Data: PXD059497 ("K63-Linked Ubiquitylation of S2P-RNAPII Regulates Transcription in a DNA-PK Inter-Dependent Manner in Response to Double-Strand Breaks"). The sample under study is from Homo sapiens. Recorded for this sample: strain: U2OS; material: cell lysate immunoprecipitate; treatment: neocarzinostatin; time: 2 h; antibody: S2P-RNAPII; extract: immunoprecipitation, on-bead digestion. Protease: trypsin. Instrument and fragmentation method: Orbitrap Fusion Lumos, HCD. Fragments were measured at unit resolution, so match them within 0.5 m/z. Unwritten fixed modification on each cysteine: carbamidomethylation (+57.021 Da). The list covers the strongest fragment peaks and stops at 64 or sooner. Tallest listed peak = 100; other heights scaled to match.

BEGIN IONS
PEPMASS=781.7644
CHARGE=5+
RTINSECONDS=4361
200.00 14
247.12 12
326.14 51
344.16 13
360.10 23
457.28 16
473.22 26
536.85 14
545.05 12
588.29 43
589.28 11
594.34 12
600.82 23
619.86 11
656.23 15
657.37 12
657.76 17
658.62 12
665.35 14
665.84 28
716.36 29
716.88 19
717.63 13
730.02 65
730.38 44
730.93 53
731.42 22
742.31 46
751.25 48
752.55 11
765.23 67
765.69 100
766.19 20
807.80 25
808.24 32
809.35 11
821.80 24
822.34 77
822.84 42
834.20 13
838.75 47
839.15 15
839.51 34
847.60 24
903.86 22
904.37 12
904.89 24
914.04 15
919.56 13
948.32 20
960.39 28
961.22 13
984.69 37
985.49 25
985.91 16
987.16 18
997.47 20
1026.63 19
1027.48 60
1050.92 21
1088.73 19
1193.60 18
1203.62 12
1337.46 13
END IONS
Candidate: RIEREEEEEEEALPLDMMDEDDLQLMKDLGQR (0.99)
PTMs: none
Chemical formula: C160H262N44O63S3
Calculated monoisotopic mass: 3903.7812 Da
Mass error: +1.1 ppm
Share of listed intensity explained: 32%
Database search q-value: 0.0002
Protein: Nucleolar complex protein 3 homolog (NOC3L, Q8WTT2)
Position in protein: 75-106
Taxon: Homo sapiens
Precursor neutral mass: 3903.786 Da
Order taken from the database: R1-E3, R4-E9, P14-D16, M18-L23, L25-M26, G30-R32
Explained peaks: {"b12^2": 765.69, "b13^2": 822.34, "b11^2": 730.02, "y5": 588.29, "b16^2": 984.69, "y6": 716.36, "y8": 960.39, "y4": 473.22, "b9^2": 600.82, "y3": 360.10, "y15^2": 903.86, "b10^2": 665.35, "b3^2": 200.00, "y8 isotope": 961.22, "y9^2": 545.05, "y5 isotope": 589.28}